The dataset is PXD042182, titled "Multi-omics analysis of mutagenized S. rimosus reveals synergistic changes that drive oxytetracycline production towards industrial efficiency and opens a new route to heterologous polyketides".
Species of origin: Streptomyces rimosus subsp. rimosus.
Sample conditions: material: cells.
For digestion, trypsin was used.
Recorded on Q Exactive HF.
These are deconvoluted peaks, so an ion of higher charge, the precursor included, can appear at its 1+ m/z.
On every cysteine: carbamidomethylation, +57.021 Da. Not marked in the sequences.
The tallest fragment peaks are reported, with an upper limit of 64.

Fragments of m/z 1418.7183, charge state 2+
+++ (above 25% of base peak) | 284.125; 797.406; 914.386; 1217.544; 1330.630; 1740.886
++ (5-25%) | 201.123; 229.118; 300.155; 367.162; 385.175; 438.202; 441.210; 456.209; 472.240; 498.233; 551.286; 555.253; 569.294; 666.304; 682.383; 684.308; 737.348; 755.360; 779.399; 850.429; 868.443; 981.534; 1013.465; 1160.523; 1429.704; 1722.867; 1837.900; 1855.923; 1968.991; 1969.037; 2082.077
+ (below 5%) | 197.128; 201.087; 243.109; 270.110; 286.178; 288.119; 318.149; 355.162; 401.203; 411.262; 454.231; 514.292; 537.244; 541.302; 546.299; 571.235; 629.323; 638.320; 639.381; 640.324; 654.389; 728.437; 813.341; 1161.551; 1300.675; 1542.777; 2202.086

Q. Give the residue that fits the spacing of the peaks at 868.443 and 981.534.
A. The two peaks differ by 113.091; this matches leucine or isoleucine (L/I), residue mass 113.084.

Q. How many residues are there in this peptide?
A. Number of residues: 28.

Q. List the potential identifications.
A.
* DLAPADTALLDPTLVLGFVTEEGGPTSH | 98%

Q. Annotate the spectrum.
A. 201.123 [a2]; 229.118 [b2]; 243.109 [y2]; 270.110 [int. ADT-H2O]; 284.125 [int. PAD]; 286.178 [int. TAL]; 288.119 [int. ADT]; 300.155 [b3]; 355.162 [int. APAD]; 385.175 [int. PADT]; 401.203 [int. DTAL]; 411.262 [int. PTLV]; 441.210 [y4]; 456.209 [int. PADTA]; 498.233 [y5]; 537.244 [y6-H2O]; 555.253 [y6]; 569.294 [int. PADTAL]; 666.304 [b7-H2O]; 737.348 [b8-H2O]; 755.360 [b8]; 813.341 [y8]; 850.429 [b9-H2O]; 868.443 [b9]; 914.386 [y9]; 981.534 [b10]; 1013.465 [y10]; 1160.523 [y11]; 1217.544 [y12]; 1330.630 [y13]; 1429.704 [y14]; 1542.777 [y15]; 1722.867 [y17-H2O]; 1740.886 [y17]; 1837.900 [y18-H2O]; 1855.923 [y18]; 1968.991 [y19]; 2082.077 [y20]